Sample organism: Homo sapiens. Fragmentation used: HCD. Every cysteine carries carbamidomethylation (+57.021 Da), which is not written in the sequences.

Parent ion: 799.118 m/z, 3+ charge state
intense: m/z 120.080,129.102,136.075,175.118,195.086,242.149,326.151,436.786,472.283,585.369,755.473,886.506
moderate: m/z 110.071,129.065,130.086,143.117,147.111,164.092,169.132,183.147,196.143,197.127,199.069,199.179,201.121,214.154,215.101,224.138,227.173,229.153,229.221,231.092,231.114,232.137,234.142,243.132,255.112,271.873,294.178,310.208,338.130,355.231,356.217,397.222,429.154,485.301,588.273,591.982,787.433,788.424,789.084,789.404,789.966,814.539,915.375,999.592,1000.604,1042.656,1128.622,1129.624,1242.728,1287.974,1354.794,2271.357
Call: [Acetyl]-WQMRRQLLLELMGILPTVR (fairly confident)
Elemental formula: C108H183N31O26S2
Backbone bonds with an ion: 8 of 18
Interpreted peaks:
175.118	y(1)
355.231	internal QLL
356.217	internal LLE
472.283	y(4)
585.369	y(5)
755.473	y(7)
789.966	y(14)-17^2+
886.506	y(8)
999.592	y(9)
1000.604	y(9) M+1
1128.622	y(10)
1129.624	y(10) M+1
1354.794	y(12)